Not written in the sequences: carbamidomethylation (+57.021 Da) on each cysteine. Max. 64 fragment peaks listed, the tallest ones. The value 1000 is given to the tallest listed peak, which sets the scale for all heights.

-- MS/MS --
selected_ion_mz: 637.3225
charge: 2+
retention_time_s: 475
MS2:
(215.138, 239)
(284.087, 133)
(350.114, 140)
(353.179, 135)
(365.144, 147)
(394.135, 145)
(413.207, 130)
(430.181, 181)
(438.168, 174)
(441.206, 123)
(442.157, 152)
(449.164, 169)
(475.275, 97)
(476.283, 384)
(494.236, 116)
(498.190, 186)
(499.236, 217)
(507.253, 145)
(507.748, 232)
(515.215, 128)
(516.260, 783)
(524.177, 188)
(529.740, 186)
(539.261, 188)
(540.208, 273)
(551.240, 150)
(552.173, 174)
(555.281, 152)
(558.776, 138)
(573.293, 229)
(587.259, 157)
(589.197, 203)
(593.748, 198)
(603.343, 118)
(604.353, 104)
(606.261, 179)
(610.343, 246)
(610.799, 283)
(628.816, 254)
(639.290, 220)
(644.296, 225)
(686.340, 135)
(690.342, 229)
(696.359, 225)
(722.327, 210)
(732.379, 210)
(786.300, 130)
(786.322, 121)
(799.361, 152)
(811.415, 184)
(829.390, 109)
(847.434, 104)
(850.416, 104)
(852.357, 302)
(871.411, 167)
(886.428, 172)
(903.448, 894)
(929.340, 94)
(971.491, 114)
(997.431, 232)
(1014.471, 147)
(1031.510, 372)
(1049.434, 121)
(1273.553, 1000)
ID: ELQGNEQSLQK
Match confidence: 99%
Modifications: none
Formula: C52H88N16O21
Monoisotopic mass: 1272.6310 Da
Error: -0.4 ppm
Intensity explained: 29%
Cleavages seen: 5 of 10
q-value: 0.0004
Protein match: Structural maintenance of chromosomes protein 5 (SMC5, Q08204)
Position in protein: 217-227
Measured neutral mass: 1272.630 Da
Order taken from the database: E1-L2, G4-N5, S8-K11
Annotation: 903.448 = y8, 516.260 = y9²⁺, 1031.510 = y9, 628.816 = p-NH3²⁺, 215.138 = a2, 507.748 = y9-NH3²⁺, 732.379 = y6, 886.428 = y8-NH3, 799.361 = b7, 1014.471 = y9-NH3, 507.253 = y9-H2O²⁺, 353.179 = b3-H2O, 603.343 = y5, 829.390 = y7-NH3

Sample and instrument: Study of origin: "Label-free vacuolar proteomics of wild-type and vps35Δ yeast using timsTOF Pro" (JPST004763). The material is from Saccharomyces cerevisiae. The sample: strain: BY4741; material: isolated vacuoles; genotype: vps35 deletion; time: stationary phase. The sample was digested using trypsin. The spectra were recorded on timsTOF Pro.